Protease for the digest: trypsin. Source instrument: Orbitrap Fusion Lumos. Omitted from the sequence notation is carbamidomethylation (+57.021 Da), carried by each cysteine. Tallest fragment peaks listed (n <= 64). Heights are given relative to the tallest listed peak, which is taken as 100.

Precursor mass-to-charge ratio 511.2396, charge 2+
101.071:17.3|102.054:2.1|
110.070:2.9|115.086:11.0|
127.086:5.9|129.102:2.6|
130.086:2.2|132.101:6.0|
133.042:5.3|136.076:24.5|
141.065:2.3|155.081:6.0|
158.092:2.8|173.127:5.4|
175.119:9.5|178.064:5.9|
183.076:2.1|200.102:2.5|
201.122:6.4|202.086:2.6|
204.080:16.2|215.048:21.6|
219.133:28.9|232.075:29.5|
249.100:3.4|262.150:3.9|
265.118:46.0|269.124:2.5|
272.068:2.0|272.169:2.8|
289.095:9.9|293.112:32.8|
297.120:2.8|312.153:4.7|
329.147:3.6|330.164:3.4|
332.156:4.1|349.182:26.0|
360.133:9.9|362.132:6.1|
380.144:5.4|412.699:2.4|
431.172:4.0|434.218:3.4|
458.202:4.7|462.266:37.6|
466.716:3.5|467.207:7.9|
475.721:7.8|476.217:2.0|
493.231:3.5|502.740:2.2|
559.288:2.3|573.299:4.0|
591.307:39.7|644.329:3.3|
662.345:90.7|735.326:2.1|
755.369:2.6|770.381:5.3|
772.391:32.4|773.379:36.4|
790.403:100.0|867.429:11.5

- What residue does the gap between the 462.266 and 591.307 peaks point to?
  That is a gap of 129.041, so it matches glutamate (E) (residue mass 129.043).

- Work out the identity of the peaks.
  175.119 y1; 262.150 y2; 349.182 y3; 462.266 y4; 591.307 y5; 662.345 y6; 790.403 y7; 475.721 y8^2; 232.075 b2; 360.133 b3; 431.172 b4; 158.092 y1-17; 332.156 y3-17; 573.299 y5-18; 644.329 y6-18; 772.391 y7-18; 773.379 y7-17; 466.716 y8-18^2; 467.207 y8-17^2; 204.080 a2; 173.127 internal LS-28; 200.102 internal QA; 201.122 internal LS; 289.095 internal CQ; 312.153 internal ELS-18; 329.147 internal QAE; 330.164 internal ELS; 101.071 imm Q; 102.054 imm E; 133.042 imm C(cam)

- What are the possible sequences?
  ACQAELSSR (near certain, 99%)

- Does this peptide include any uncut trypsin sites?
  None present.

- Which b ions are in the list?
  b2, b3 and b4.

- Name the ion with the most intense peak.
  Ion: y7. m/z: 790.403. Corresponds to the last 7 residues (QAELSSR), charge 1+.